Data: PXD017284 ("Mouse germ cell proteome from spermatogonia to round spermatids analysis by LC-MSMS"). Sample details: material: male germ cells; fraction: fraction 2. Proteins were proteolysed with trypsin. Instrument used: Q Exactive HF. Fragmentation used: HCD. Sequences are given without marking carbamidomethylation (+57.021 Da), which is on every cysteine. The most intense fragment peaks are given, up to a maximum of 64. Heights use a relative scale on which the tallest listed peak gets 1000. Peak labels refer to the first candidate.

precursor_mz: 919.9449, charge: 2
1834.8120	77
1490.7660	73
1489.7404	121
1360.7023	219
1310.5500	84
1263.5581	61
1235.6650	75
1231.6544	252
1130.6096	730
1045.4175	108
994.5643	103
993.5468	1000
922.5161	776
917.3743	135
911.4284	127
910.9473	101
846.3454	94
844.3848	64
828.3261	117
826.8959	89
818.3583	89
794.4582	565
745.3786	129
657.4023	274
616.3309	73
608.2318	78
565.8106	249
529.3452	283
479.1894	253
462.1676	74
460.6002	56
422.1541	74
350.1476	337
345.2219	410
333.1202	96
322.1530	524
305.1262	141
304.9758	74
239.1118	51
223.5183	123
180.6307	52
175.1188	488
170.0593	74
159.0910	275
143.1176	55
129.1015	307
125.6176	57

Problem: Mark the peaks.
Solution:
159.0910,immonium W
175.1188,y1
239.1118,int TH
322.1530,a2
345.2219,y3
350.1476,b2
422.1541,int YEE
479.1894,b3
529.3452,y5
565.8106,y10^2+
608.2318,b4
616.3309,y11^2+
657.4023,y6
745.3786,y13^2+
794.4582,y7
826.8959,y14^2+
828.3261,b6-18
846.3454,b6
910.9473,p-18^2+
911.4284,p-17^2+
917.3743,b7
922.5161,y8
993.5468,y9
1045.4175,b8
1130.6096,y10
1231.6544,y11
1310.5500,b10
1360.7023,y12
1489.7404,y13

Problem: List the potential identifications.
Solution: WYEETHAQHQALGIR
Assignment confidence: 99%
Lower-ranked matches: none in contention

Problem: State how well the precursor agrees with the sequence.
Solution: m/z (calc) = 919.9503; error = -5.8 ppm.

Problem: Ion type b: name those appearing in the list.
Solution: b2, b3, b4, b6, b7, b8 and b10.

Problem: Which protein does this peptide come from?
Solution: Microtubule-associated protein 1S (Map1s, Q8C052), residues 937 to 951.